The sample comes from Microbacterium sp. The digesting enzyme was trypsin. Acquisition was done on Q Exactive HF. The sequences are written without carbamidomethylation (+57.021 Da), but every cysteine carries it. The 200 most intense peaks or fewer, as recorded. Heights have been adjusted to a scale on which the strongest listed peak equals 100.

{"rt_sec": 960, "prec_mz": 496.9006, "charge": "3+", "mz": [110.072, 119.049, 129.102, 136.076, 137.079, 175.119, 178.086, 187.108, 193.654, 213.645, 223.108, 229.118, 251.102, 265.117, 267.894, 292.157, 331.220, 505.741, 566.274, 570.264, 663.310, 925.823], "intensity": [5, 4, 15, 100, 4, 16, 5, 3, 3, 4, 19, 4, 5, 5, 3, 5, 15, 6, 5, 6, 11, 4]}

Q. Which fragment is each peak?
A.
  136.076 immonium Y
  223.108 a2
  175.119 y1
  331.220 y2
  663.310 y12^2
  505.741 y9^2
  570.264 y10^2
  110.072 immonium H
  566.274 y4-NH3
  292.157 y4^2
  251.102 b2
  137.079 immonium Y isotope
  229.118 int. VE
  187.108 int. SV

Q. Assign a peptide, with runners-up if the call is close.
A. YSVEASGPDHDRR
Match confidence: almost certain

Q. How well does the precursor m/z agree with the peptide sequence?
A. Theory gives m/z 496.8990; the error is then +3.1 ppm.

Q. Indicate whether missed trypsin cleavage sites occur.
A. 1; cleavage was missed after R12.

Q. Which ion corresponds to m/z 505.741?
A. m/z 505.741 represents y9^2, namely the last 9 residues (ASGPDHDRR), charge 2+.